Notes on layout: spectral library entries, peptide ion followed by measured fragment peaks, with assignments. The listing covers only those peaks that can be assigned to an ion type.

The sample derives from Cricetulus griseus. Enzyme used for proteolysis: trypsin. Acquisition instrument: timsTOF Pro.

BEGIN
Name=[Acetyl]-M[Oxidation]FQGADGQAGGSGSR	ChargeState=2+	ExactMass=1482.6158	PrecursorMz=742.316
1294.588, 48 [y14+]
1147.499, 64 [y13+]
1019.456, 686 [y12+]
1001.449, 69 [y12-H2O+]
962.424, 73 [y11+]
891.392, 321 [y10+]
874.359, 33 [y10-NH3+]
776.366, 452 [y9+]
719.343, 57 [y8+]
591.287, 150 [y7+]
522.198, 76 [b4+]
520.246, 122 [y6+]
458.206, 46 [b4-CH4SO+]
175.118, 134 [y1+]
162.061, 44 [a1+]
158.091, 167 [y1-NH3+]
120.082, 1000 [imm. F]
END
Estimated confidence: confident